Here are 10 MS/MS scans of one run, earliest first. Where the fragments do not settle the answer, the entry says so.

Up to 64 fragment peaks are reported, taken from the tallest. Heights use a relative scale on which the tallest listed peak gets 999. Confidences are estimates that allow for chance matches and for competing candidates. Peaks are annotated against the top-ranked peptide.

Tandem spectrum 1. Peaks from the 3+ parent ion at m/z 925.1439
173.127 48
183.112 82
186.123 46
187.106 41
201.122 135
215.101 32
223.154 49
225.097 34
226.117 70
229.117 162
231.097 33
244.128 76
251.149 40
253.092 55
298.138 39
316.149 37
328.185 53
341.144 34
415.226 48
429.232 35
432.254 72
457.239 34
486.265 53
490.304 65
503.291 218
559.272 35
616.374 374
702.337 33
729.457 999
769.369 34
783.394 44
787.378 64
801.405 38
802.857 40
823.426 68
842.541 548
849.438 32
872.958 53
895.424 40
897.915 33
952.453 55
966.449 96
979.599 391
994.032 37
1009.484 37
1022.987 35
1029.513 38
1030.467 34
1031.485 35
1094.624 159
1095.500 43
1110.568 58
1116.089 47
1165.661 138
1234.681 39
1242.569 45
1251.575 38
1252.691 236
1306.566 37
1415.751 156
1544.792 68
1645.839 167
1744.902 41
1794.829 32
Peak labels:
432.254 → y_4
503.291 → y_5 +A
616.374 → y_6 +I
729.457 → y_7 +I
842.541 → y_8 +I
979.599 → y_9 +H
490.304 → y_9²⁺
1094.624 → y_10 +D
1165.661 → y_11 +A
1252.691 → y_12 +S
1415.751 → y_13 +Y
1544.792 → y_14 +E
1645.839 → y_15 +T
823.426 → y_15²⁺
1744.902 → y_16 +V
872.958 → y_16²⁺
994.032 → y_18²⁺ +NK
229.117 → b_2 +LD
328.185 → b_3 +V
429.232 → b_4 +T
787.378 → b_7 +DKD
1029.513 → b_9 +NK
1794.829 → b_16
897.915 → b_16²⁺
966.449 → b_17²⁺ +H
1022.987 → b_18²⁺ +I
186.123 → y_1-NH3
415.226 → y_4-NH3
486.265 → y_5-NH3
1234.681 → y_12-H2O
769.369 → b_7-H2O
1110.568 → b_10-H2O
201.122 → a_2
187.106 → int. DV-CO
215.101 → int. DV
223.154 → int. HI-CO
225.097 → int. DH-CO
231.097 → int. TE
244.128 → int. DK
251.149 → int. HI
253.092 → int. DH
298.138 → int. DVT-H2O
316.149 → int. DVT
457.239 → int. DNKV
Candidate sequences:
1. LDVTDKDNKVTEYSADHIIIATGAR[+28.0313] 85%
Monoisotopic mass: 2772.4294 Da | Precursor mass error: -7.0 ppm | Protein match: Dihydrolipoyl dehydrogenase (Fjoh_4676, A5FAU2) | Protein's organism: Flavobacterium johnsoniae

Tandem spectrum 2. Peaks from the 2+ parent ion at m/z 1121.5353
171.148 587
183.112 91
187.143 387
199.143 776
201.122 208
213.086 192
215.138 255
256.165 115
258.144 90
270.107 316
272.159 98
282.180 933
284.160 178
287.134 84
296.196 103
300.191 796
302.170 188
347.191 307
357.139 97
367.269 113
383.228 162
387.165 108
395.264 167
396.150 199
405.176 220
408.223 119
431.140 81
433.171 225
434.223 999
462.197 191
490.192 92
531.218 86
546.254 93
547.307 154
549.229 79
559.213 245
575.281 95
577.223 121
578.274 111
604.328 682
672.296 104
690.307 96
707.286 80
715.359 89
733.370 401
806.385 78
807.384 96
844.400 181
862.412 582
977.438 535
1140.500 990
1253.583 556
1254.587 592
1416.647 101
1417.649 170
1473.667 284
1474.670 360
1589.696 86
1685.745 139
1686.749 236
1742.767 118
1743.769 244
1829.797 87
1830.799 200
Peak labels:
347.191 → y_3 +GE[+14.0157]K
434.223 → y_4 +S
547.307 → y_5 +I
604.328 → y_6 +G
733.370 → y_7 +E
862.412 → y_8 +E
977.438 → y_9 +D
1140.500 → y_10 +Y
1253.583 → y_11 +I
1416.647 → y_12 +Y
1473.667 → y_13 +G
1685.745 → y_15 +PD
1742.767 → y_16 +G
1829.797 → y_17 +S
199.143 → b_2 +VV
300.191 → b_3 +T
272.159 → y_2-H2O
715.359 → y_7-H2O
844.400 → y_8-H2O
282.180 → b_3-H2O
395.264 → b_4-H2O
171.148 → a_2
183.112 → int. VT-H2O
187.143 → int. TL-CO
201.122 → int. VT
213.086 → int. PD
215.138 → int. TL
258.144 → int. LSG
270.107 → int. GPD
284.160 → int. TLS-H2O
302.170 → int. TLS
357.139 → int. SGPD
431.140 → int. DEEG
433.171 → int. PDGY
546.254 → int. PDGYI
1254.587 → y_11 isotope
1417.649 → y_12 isotope
1474.670 → y_13 isotope
1686.749 → y_15 isotope
1743.769 → y_16 isotope
Candidate sequences:
1. VVTLSGPDGYIYDEEGISGE[+14.0157]K 90%
Monoisotopic mass: 2241.0689 Da | Precursor mass error: -5.7 ppm | Protein match: Glutamate dehydrogenase (Fjoh_0708, A5FM33) | Protein's organism: Flavobacterium johnsoniae

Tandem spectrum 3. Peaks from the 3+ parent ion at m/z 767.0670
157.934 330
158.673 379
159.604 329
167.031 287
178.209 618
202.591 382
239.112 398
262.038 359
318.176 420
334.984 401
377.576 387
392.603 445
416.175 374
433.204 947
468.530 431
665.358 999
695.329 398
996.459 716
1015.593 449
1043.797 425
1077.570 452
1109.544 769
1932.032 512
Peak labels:
318.176 → y_3 +GNK
433.204 → y_4 +N[+0.9840]
695.329 → y_6 +YV
996.459 → y_9 +SDV
1109.544 → y_10 +I
239.112 → b_2 +TH
665.358 → b_6
1077.570 → b_10
416.175 → y_4-NH3
Candidate sequences:
1. THLLEAIANNIISDVYVN[+0.9840]GNK 85%
Monoisotopic mass: 2298.1856 Da | Precursor mass error: -2.8 ppm | Protein match: AAA ATPase (Fjoh_4877, A5FA88) | Protein's organism: Flavobacterium johnsoniae

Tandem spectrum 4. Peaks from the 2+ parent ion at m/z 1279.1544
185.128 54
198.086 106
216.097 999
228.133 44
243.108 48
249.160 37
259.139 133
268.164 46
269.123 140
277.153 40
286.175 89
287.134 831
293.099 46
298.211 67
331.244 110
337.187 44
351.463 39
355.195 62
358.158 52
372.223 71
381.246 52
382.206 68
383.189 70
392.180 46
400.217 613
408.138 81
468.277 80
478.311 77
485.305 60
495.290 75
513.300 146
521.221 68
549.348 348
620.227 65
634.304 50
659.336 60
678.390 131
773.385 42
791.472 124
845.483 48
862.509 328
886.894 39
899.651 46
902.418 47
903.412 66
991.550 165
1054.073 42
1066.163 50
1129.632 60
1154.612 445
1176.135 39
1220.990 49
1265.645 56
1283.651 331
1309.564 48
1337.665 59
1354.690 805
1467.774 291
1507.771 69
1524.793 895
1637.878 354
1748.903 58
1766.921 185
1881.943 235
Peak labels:
331.244 → y_2 +K[+28.0313]R
478.311 → y_3 +F
549.348 → y_4 +A
678.390 → y_5 +E
791.472 → y_6 +I
862.509 → y_7 +A
991.550 → y_8 +E
1154.612 → y_9 +Y
1283.651 → y_10 +E
1354.690 → y_11 +A
1467.774 → y_12 +L
1524.793 → y_13 +G
1637.878 → y_14 +L
1766.921 → y_15 +E
1881.943 → y_16 +D
216.097 → b_2 +NT
287.134 → b_3 +A
400.217 → b_4 +I
513.300 → b_5 +L
845.483 → y_7-NH3
1265.645 → y_10-H2O
1337.665 → y_11-NH3
1507.771 → y_13-NH3
1748.903 → y_15-H2O
198.086 → b_2-H2O
269.123 → b_3-H2O
382.206 → b_4-H2O
383.189 → b_4-NH3
495.290 → b_5-H2O
659.336 → b_6-NH3
773.385 → b_7-H2O
902.418 → b_8-H2O
259.139 → a_3
372.223 → a_4
485.305 → a_5
185.128 → int. AI
249.160 → int. LY-CO
268.164 → int. TAI-H2O
277.153 → int. LY
286.175 → int. TAI
298.211 → int. AIL
358.158 → int. DEL
392.180 → int. LYD
408.138 → int. YDE
521.221 → int. LYDE
Candidate sequences:
1. NTAILYDELGLAEYEAIEAFK[+28.0313]R 70%
2. NTAILYDELGLAEYEAIEAFKR[+28.0313] 15%
Protein match: Glucosamine-6-phosphate deaminase (nagB, A5FB65) | Protein's organism: Flavobacterium johnsoniae

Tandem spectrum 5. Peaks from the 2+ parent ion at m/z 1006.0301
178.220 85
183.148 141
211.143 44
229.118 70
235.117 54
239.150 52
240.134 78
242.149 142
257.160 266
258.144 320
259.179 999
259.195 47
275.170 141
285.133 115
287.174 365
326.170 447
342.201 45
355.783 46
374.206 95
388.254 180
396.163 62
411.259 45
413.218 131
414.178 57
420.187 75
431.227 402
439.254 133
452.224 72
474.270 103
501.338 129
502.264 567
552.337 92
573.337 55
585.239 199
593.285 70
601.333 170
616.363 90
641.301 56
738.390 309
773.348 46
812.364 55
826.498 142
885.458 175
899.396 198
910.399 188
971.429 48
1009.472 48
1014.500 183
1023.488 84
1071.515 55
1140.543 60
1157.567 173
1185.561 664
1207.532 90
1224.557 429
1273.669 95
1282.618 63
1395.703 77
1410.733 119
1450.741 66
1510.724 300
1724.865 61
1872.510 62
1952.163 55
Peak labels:
275.170 → y_2 +QK
388.254 → y_3 +L
501.338 → y_4 +I
616.363 → y_5 +D
826.498 → y_7 +PI
1273.669 → y_11
1410.733 → y_12 +H
287.174 → b_2 +[+26.0157]-FI
374.206 → b_3 +S
431.227 → b_4 +G
502.264 → b_5 +A
601.333 → b_6 +V
738.390 → b_7 +H
885.458 → b_8 +F
1014.500 → b_9 +E
1071.515 → b_10 +G
1185.561 → b_11 +N
593.285 → b_11²⁺
1282.618 → b_12 +P
1395.703 → b_13 +I
1510.724 → b_14 +D
257.160 → y_2-H2O
258.144 → y_2-NH3
413.218 → b_4-H2O
259.179 → a_2
474.270 → a_5
573.337 → a_6
1157.567 → a_11
183.148 → int. PI-CO
211.143 → int. PI
229.118 → int. ID
242.149 → int. LQ
285.133 → int. HF
326.170 → int. PID
342.201 → int. IDI
396.163 → int. HFE-H2O
414.178 → int. HFE
439.254 → int. PIDI
552.337 → int. PIDIL
Candidate sequences:
1. [+26.0157]-FISGAVHFEGNPIDILQK 90%
Monoisotopic mass: 2010.0575 Da | Precursor mass error: -5.9 ppm | Protein match: Iron-containing alcohol dehydrogenase (Fjoh_0760, A5FLW9) | Protein's organism: Flavobacterium johnsoniae

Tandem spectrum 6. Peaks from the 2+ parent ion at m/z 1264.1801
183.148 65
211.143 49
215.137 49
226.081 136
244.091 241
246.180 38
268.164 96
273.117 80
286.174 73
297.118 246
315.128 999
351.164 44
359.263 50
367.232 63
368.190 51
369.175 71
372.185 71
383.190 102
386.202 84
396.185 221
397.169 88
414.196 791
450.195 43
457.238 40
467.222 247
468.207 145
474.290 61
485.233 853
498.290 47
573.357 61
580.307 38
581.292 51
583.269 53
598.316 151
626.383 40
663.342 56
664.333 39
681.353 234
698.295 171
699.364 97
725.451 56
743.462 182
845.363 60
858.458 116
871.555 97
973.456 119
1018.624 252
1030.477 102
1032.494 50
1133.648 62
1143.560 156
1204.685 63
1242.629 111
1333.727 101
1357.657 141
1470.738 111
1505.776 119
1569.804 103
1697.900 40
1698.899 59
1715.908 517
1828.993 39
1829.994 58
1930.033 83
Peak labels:
246.180 → y_2 +VK
359.263 → y_3 +L
474.290 → y_4 +D
573.357 → y_5 +V
743.462 → y_7 +GI
871.555 → y_8 +K
1018.624 → y_9 +F
1133.648 → y_10 +D
1204.685 → y_11 +A
1333.727 → y_12 +E
1505.776 → y_14 +GD
1715.908 → y_16 +PI
858.458 → y_16²⁺
1828.993 → y_17 +L
1930.033 → y_18 +T
244.091 → b_2 +[+42.0106]-SN
315.128 → b_3 +A
414.196 → b_4 +V
485.233 → b_5 +A
598.316 → b_6 +I
699.364 → b_7 +T
725.451 → y_7-H2O
1697.900 → y_16-H2O
1698.899 → y_16-NH3
226.081 → b_2-H2O
297.118 → b_3-H2O
396.185 → b_4-H2O
397.169 → b_4-NH3
467.222 → b_5-H2O
468.207 → b_5-NH3
580.307 → b_6-H2O
581.292 → b_6-NH3
681.353 → b_7-H2O
386.202 → a_4
457.238 → a_5
183.148 → int. LP-CO
211.143 → int. LP
215.137 → int. IT
268.164 → int. PIG
286.174 → int. AIT
383.190 → int. PIGD
583.269 → int. PIGDEA
1829.994 → y_17 isotope
Candidate sequences:
1. [+42.0106]-SNAVAITLPIGDEADFKGIVDLVK 90%
Monoisotopic mass: 2526.3581 Da | Precursor mass error: -4.9 ppm | Protein match: Elongation factor G (fusA, A5FMY3) | Protein's organism: Flavobacterium johnsoniae

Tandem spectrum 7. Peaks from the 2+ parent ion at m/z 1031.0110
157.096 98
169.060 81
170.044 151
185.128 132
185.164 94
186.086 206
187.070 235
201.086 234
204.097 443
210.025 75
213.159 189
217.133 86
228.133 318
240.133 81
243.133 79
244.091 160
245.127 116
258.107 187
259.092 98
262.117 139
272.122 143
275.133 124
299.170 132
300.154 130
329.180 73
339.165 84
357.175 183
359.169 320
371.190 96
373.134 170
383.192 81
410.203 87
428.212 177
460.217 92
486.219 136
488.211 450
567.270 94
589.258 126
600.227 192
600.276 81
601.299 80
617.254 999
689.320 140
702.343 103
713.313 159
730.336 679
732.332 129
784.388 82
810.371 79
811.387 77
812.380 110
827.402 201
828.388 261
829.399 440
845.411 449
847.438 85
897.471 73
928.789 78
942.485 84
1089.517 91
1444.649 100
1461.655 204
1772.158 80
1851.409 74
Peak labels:
204.097 → y_2 +NA
275.133 → y_3 +A
157.096 → b_2 +GV
228.133 → b_3 +A
357.175 → b_4 +E
428.212 → b_5 +A
732.332 → b_7 +W[+3.9949]N
845.411 → b_8 +L
1461.655 → b_13
186.086 → y_2-H2O
187.070 → y_2-NH3
258.107 → y_3-NH3
371.190 → y_4-NH3
339.165 → b_4-H2O
410.203 → b_5-H2O
600.276 → b_6-H2O
827.402 → b_8-H2O
828.388 → b_8-NH3
329.180 → a_4
272.122 → int. AEA
299.170 → int. LAN
300.154 → int. VAE
359.169 → int. PFN
373.134 → int. NEE
486.219 → int. NEEI
488.211 → int. PFNE
617.254 → int. PFNEE
730.336 → int. PFNEEI
Candidate sequences:
1. GVAEAW[+3.9949]NLPFNEEIVLANA 90%
Monoisotopic mass: 2060.0215 Da | Precursor mass error: -6.8 ppm | Protein match: Alanine dehydrogenase (Fjoh_0022, A5FP13) | Protein's organism: Flavobacterium johnsoniae

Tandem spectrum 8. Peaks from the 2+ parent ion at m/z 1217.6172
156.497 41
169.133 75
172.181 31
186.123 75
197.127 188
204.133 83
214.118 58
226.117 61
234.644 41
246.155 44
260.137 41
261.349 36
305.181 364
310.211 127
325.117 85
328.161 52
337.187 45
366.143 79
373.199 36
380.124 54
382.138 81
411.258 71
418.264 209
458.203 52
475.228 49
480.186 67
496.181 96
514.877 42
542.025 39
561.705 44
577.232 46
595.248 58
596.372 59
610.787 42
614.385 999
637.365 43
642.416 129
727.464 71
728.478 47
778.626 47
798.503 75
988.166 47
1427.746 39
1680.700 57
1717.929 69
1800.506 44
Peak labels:
204.133 → y_2 +GK
305.181 → y_3 +T
418.264 → y_4 +I
614.385 → y_6 +PV
727.464 → y_7 +I
798.503 → y_8 +A
382.138 → b_2 +YW[+31.9898]
496.181 → b_3 +N
595.248 → b_4 +V
186.123 → y_2-H2O
596.372 → y_6-H2O
577.232 → b_4-H2O
169.133 → int. PV-CO
197.127 → int. PV
214.118 → int. NV
310.211 → int. IPV
328.161 → int. GQAA
411.258 → int. PVIT
458.203 → int. YFF
Candidate sequences:
1. YW[+31.9898]NVAGSLYFFGQAAIPVITGK 40%

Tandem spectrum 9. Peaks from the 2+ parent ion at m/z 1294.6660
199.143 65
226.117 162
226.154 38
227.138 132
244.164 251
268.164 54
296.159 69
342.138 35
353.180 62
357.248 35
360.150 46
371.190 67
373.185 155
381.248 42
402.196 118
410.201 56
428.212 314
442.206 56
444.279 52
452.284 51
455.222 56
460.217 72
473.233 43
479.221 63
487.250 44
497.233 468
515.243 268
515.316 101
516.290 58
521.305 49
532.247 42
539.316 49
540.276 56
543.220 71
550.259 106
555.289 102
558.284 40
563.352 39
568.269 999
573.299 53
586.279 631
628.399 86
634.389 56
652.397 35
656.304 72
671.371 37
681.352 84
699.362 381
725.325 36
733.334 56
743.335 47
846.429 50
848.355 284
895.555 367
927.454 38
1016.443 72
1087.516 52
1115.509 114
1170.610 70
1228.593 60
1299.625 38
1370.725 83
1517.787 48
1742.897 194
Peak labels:
244.164 → y_2 +PK
357.248 → y_3 +L
444.279 → y_4 +S
515.316 → y_5 +A
628.399 → y_6 +I
895.555 → y_9 +PAV
1170.610 → y_11 +C[+57.0215]D
1370.725 → y_13 +SI
1517.787 → y_14 +F
1742.897 → y_16 +PQ
227.138 → b_2 +[+26.0157]-LS
371.190 → b_4 +SG
428.212 → b_5 +G
515.243 → b_6 +S
586.279 → b_7 +A
699.362 → b_8 +L
846.429 → b_9 +F
226.154 → y_2-H2O
296.159 → b_3-H2O
353.180 → b_4-H2O
410.201 → b_5-H2O
497.233 → b_6-H2O
568.269 → b_7-H2O
681.352 → b_8-H2O
199.143 → a_2
487.250 → a_6
558.284 → a_7
671.371 → a_8
226.117 → int. PQ
268.164 → int. PAV
373.185 → int. FPQ
381.248 → int. PAVI
452.284 → int. PAVIA
460.217 → int. PQFS
539.316 → int. PAVIAS
573.299 → int. PQFSI
733.334 → int. PQFSIC[+57.0215]
Candidate sequences:
1. [+26.0157]-LSSGGSALFPQFSIC[+57.0215]DPAVIASLPK 90%
Monoisotopic mass: 2587.3356 Da | Precursor mass error: -7.0 ppm | Protein match: Iron-containing alcohol dehydrogenase (Fjoh_0760, A5FLW9) | Protein's organism: Flavobacterium johnsoniae

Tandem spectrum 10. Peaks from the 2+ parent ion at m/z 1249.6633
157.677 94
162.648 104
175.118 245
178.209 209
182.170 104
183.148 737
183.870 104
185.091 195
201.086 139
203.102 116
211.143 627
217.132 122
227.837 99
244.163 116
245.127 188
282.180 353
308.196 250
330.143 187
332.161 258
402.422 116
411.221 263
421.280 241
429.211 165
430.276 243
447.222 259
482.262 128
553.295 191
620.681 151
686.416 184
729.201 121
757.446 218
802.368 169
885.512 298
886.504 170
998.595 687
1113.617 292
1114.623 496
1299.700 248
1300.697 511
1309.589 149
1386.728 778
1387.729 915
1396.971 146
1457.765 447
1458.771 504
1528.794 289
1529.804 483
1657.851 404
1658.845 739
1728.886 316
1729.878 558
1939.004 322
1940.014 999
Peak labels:
175.118 → y_1 +R
430.276 → y_4 +LAA
686.416 → y_6 +IE[+14.0157]
757.446 → y_7 +A
885.512 → y_8 +Q
998.595 → y_9 +L
1113.617 → y_10 +D
1299.700 → y_11 +W
1386.728 → y_12 +S
1457.765 → y_13 +A
1528.794 → y_14 +A
1657.851 → y_15 +E
1728.886 → y_16 +A
1939.004 → y_18 +PL
203.102 → b_2 +TT
447.222 → b_4 +FP
185.091 → b_2-H2O
332.161 → b_3-H2O
429.211 → b_4-H2O
282.180 → int. PLA
308.196 → int. PLP
411.221 → int. PLAE
421.280 → int. PLPL
482.262 → int. PLAEA
553.295 → int. PLAEAA
1387.729 → y_12 isotope
1458.771 → y_13 isotope
1529.804 → y_14 isotope
1658.845 → y_15 isotope
1729.878 → y_16 isotope
Candidate sequences:
1. TTFPLPLAEAASWDLQAIE[+14.0157]LAAR 85%
Monoisotopic mass: 2497.3217 Da | Precursor mass error: -3.9 ppm | Protein match: Periplasmic beta-glucosidase (Fjoh_1567, A5FJM5) | Protein's organism: Flavobacterium johnsoniae

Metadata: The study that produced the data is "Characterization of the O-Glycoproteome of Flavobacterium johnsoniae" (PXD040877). The sample derives from Flavobacterium johnsoniae UW101. The proteins were cleaved with trypsin. Which instrument? Orbitrap Fusion Lumos.